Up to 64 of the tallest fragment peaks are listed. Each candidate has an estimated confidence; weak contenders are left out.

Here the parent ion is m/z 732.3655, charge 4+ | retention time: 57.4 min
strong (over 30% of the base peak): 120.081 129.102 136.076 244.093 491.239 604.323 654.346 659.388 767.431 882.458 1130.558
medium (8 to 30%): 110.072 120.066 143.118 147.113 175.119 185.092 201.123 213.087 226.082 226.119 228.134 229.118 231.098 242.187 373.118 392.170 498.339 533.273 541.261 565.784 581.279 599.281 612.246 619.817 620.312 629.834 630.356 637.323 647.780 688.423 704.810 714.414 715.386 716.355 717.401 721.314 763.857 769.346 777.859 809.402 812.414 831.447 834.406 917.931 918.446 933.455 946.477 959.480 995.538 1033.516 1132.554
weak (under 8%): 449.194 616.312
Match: KDTEQYEREDFLIKPSDNLIVC(cam)GR via the M+1 peak [probable, 90%]
Monoisotopic mass: 2924.4338 Da; Intensity explained: 34%; Protein match: Periodic tryptophan protein 1 homolog (PWP1, Q13610); Position in protein: 133-156; Stretches of unproven order: K1-D10, C22-G23
Annotation:
* 120.081 = imm F
* 136.076 = imm Y
* 175.119 = y1
* 226.119 = b2-H2O
* 392.170 = y3
* 491.239 = y4
* 565.784 = y10++
* 604.323 = y5
* 629.834 = y11++
* 647.780 = b10++
* 717.401 = y6
* 721.314 = b11++
* 769.346 = b12-NH3++
* 777.859 = b12++
* 812.414 = b20+++
* 831.447 = y7
* 834.406 = b13++
* 946.477 = y8
* 1033.516 = y9
* 1130.558 = y10

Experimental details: Material from Homo sapiens was analysed. Experimental condition: material: liver tissue; method: LC-MS/MS, Q Exactive HF. MS/MS fragmentation: HCD.